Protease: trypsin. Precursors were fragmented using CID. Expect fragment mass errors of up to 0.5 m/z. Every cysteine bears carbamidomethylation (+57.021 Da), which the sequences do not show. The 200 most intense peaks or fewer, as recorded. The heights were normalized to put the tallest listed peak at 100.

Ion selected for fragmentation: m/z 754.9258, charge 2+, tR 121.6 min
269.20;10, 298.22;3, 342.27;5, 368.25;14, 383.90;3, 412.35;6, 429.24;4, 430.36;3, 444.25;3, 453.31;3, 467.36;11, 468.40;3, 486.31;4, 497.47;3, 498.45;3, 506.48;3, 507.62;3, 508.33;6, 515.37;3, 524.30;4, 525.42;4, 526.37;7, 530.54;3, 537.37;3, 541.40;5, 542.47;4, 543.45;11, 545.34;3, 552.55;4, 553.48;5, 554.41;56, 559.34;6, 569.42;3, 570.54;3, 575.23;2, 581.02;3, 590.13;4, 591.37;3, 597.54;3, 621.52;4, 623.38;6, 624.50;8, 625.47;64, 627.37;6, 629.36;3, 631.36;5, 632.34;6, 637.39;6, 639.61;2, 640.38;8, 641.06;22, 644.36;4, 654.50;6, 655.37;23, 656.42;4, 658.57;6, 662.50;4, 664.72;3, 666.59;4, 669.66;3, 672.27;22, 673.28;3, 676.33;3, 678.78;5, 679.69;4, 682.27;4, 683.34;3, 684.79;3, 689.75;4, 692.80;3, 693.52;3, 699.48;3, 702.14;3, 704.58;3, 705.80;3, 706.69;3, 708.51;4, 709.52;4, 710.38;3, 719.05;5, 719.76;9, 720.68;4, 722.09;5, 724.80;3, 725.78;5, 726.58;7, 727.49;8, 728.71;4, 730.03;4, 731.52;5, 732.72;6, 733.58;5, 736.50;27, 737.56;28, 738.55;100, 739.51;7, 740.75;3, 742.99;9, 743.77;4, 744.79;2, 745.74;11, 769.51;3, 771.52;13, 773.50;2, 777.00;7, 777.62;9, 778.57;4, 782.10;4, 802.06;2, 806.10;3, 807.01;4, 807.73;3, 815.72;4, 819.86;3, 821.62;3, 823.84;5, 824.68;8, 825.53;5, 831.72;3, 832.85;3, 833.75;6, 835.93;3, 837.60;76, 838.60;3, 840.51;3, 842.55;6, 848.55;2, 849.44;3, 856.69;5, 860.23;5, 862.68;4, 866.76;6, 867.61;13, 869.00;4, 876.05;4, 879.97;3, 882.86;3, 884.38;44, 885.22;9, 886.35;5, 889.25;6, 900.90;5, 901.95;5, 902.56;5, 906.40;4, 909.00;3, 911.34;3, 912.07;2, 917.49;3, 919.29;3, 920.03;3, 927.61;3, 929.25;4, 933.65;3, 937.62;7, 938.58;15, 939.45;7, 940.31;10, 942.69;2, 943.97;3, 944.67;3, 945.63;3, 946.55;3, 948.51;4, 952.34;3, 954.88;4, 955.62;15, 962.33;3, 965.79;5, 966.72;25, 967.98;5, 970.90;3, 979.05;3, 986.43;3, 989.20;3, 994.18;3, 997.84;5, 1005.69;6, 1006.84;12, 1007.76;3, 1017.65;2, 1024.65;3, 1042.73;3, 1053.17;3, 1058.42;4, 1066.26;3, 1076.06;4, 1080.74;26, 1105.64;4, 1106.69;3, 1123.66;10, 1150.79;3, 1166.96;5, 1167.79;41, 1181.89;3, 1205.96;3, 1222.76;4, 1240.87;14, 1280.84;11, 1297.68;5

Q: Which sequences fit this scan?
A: IDISNEVIASVVGGK[Label:13C(6)15N(2)]
Posterior probability: 99%

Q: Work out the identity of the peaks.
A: 269.20 y3, 342.27 b3, 368.25 y4, 467.36 y5, 468.40 y5 M+1, 515.37 a5, 526.37 b5-NH3, 543.45 b5, 554.41 y6, 625.47 y7, 641.06 y13²⁺, 655.37 b6-NH3, 656.42 b6-NH3 M+1, 672.27 b6, 673.28 b6 M+1, 738.55 y8, 739.51 y8 M+1, 771.52 b7, 837.60 y9, 838.60 y9 M+1, 867.61 b8-NH3, 884.38 b8, 885.22 b8 M+1, 937.62 b9-H2O, 938.58 b9-NH3, 939.45 b9-NH3 M+1, 955.62 b9, 966.72 y10, 1024.65 b10-H2O, 1042.73 b10, 1080.74 y11, 1123.66 b11-H2O, 1167.79 y12, 1222.76 b12-H2O, 1240.87 b12, 1280.84 y13

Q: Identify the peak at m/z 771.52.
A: m/z 771.52, ion b7, the first 7 residues (IDISNEV), charge 1+.